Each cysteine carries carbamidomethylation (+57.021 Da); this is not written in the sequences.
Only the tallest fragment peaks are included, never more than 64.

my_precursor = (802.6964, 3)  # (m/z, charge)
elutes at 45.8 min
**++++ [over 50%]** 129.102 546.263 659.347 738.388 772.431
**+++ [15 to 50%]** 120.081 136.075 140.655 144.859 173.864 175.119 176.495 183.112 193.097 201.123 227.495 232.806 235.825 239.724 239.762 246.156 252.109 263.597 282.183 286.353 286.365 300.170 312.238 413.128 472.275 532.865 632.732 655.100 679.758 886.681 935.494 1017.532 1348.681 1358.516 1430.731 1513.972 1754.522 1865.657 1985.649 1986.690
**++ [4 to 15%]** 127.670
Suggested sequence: GYELHYM(ox)EM(ox)GDLYLINGEAR (prob. 90%)
Chemical formula: C105H156N26O35S2; Error: +0.2 ppm; Share of listed intensity explained: 28%; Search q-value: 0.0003; Source protein: Glutathione synthetase (gshB, P58578); Observed mass: 2405.067 Da
Annotation:
- 175.119: y1
- 246.156: y2
- 546.263: y5
- 659.347: y6
- 772.431: y7
- 935.494: y8
- 679.758: b11++
- 193.097: a2
- 136.075: imm Y

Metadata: Source organism: Escherichia coli. Digestion: trypsin. The peptides were measured on Q Exactive.